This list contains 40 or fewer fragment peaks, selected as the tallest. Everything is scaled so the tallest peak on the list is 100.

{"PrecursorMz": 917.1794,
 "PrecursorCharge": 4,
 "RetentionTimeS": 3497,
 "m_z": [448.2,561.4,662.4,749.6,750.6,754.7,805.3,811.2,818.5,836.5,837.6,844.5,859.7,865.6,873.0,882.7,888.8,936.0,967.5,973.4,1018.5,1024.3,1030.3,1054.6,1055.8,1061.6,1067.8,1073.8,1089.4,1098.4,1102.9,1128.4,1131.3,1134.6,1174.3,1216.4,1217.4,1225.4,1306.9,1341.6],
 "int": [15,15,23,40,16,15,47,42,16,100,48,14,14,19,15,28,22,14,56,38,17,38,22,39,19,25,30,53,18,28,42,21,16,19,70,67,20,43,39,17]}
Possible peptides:
#1 IDGSEQRDGVLDSVTDQDSKDSTYSMSSTLSLTK: strong, 90%
Mods: none
Formula: C149H245N41O64S
Calculated monoisotopic mass: 3664.6898 Da
Precursor mass error: -0.3 ppm
Intensity explained: 58%
Backbone bonds with an ion: 11 of 33
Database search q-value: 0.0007
Taxon: Rattus norvegicus
Measured neutral mass: 3664.688 Da
Marked peaks: y4 at 448.2 | y5 +L at 561.4 | y6 +T at 662.4 | y7 +S at 749.6 | y8 +S at 836.5 | y9 +M at 967.5 | y10 +S at 1054.6 | y20 2+ at 1098.4 | b16 2+ at 844.5 | b21 2+ at 1131.3 | b21 3+ at 754.7 | b23 2+ +ST at 1225.4 | b24 2+ +Y at 1306.9 | b27 3+ +SMS at 973.4 | y8-H2O at 818.5 | b20 2+ or b30 3+ at 1073.8 | b22 2+ or b33 3+ at 1174.3 | b25-NH3 2+ or b25-H2O 2+ at 1341.6 | y7 isotope at 750.6 | y8 isotope at 837.6 | y10 isotope at 1055.8

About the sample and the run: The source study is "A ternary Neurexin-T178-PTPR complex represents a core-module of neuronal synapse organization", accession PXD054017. Species listed for the study: Mus musculus and Rattus norvegicus. Digested with trypsin. The fragments were produced by CID. MS2 resolution: low (0.5 m/z tolerance).